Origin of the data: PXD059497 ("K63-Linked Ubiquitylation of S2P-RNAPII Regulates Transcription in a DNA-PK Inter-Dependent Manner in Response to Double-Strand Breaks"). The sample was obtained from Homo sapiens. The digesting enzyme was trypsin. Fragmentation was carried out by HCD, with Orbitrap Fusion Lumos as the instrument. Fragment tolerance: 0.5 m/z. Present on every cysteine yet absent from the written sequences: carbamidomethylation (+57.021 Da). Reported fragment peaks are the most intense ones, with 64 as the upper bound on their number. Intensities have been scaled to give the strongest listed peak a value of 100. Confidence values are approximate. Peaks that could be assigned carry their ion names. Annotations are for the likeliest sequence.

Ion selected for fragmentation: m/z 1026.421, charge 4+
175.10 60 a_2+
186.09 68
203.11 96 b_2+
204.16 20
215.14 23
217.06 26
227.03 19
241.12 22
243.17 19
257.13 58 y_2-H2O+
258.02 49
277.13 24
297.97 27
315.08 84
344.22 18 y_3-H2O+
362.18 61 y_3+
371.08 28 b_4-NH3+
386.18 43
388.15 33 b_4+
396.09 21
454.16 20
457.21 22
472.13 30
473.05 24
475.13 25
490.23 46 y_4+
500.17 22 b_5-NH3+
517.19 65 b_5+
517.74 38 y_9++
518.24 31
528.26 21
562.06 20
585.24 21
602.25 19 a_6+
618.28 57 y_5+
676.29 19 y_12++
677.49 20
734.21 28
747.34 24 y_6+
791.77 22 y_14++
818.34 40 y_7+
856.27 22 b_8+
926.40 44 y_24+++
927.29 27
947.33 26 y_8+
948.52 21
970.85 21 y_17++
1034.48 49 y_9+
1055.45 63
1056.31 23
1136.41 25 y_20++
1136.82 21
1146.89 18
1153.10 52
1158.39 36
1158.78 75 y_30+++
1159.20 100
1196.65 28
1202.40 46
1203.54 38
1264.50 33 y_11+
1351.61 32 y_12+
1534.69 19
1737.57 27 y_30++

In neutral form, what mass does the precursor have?
4101.655 Da. Working: subtract the proton mass 1.00728 from the m/z, then multiply by 4.

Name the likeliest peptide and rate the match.
* MAGQEIPEEGREVEEFSEDDDEDDSDDSEAEKQSQK - 99%

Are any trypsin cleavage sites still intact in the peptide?
Total missed: 2 (after R11 and K32).

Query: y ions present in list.
y3, y4, y5, y6, y7, y8, y9, y11, y12, y14, y17, y20, y24 and y30.